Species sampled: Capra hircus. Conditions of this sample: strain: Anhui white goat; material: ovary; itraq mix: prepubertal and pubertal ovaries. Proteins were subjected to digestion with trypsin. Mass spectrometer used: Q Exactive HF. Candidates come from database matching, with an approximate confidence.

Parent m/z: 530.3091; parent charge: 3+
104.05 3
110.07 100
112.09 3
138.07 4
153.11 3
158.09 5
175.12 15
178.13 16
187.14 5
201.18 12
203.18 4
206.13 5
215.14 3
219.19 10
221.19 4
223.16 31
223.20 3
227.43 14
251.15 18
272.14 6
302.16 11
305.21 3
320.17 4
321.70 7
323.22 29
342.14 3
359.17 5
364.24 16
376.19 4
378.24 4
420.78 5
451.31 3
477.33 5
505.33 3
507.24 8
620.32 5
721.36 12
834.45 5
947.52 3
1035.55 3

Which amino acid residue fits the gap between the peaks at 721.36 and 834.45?
The residue mass of leucine or isoleucine (L/I) is 113.08, which matches the gap of 113.09.

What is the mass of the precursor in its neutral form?
Multiplying (m/z − 1.00728) by 3 gives a neutral mass of 1587.905 Da.

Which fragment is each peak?
104.05: Imm-M
110.07: Imm-H
112.09: Imm-R-NH3
158.09: y1-NH3
175.12: y1
187.14: internal LT-CO
215.14: internal LT
272.14: y2-NH3
321.70: b3++
359.17: y3-NH3
376.19: y3
378.24: b4++
507.24: y4
620.32: y5
721.36: y6
834.45: y7
947.52: y8

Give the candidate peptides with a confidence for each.
(itraq8)-HLSLLTIMSNR - 99%

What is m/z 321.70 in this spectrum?
m/z 321.70 is b3++: the first 3 residues (HLS), charge 2+.